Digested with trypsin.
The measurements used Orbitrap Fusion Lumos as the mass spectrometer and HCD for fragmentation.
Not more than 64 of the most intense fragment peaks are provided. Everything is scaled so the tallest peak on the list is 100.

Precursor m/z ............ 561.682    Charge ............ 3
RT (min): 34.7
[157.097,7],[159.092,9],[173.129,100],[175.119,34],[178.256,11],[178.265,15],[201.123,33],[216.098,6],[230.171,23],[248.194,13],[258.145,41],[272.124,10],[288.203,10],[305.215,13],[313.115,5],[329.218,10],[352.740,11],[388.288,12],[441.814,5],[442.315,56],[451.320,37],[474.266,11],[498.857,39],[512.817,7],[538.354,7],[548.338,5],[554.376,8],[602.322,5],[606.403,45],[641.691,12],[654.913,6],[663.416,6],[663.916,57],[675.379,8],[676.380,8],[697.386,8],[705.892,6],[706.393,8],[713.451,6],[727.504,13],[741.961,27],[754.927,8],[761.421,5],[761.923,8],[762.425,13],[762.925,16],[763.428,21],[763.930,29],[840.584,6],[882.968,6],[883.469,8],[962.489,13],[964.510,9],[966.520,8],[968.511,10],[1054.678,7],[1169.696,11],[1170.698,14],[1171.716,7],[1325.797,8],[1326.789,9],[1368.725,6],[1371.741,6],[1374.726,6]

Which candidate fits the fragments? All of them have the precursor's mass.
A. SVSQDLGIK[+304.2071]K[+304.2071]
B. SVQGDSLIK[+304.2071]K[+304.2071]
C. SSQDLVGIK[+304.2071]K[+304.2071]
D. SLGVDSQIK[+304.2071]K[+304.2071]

Answer: D
Number of matched b and y ions: 3 for A, 3 for B, 3 for C and 9 for D.

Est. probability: 0.99
Peak labels:
internal-GV	157.097
a2	173.129
b2	201.123
internal-SQ	216.098
b3	258.145
internal-GVD	272.124
tag ion	305.215
y2^2	442.315
y1	451.320
y3^2	498.857
y4-NH3^2	554.376
y5^2	606.403
y6-H2O^2	654.913
y6^2	663.916
y7^2	713.451
y8^2	741.961